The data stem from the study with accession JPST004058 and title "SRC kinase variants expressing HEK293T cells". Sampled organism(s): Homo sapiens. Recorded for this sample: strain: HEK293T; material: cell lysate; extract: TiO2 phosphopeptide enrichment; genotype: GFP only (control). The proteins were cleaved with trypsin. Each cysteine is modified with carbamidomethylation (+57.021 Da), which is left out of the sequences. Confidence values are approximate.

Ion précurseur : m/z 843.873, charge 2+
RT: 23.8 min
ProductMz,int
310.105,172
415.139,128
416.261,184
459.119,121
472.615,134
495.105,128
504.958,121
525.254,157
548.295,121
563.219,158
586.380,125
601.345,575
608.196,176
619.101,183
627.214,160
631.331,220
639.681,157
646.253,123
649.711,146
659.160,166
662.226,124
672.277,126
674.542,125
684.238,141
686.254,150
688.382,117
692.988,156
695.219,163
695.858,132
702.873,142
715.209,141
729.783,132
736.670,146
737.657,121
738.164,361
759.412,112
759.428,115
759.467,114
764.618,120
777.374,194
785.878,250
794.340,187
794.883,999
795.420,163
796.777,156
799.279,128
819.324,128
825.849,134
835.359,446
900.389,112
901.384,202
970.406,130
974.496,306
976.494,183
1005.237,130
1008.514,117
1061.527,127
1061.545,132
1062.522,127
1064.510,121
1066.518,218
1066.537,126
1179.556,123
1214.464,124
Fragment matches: 416.261 [y3 +LQR], 601.345 [y6 +GAG], 688.382 [y7 +S], 759.412 [y8 +A], 974.496 [y10 +SQ], 1061.527 [y11 +S], 631.331 [y13 2+ +SL], 695.858 [y14 2+ +E], 1214.464 [b12], 415.139 [b4-H3PO4], 495.105 [b4-H2O], 608.196 [b5-H2O], 695.219 [b6-H2O], 901.384 [b9-H3PO4], 794.883 [prec-H3PO4 2+], 835.359 [prec-NH3 2+], 1062.522 [y11 isotope]
Sequence: S[+79.9663]EESLSSQASGAGLQR (75%); else SEES[+79.9663]LSSQASGAGLQR (20%)
Same sequence; the site is what is uncertain.
Precursor neutral mass: 1685.731 Da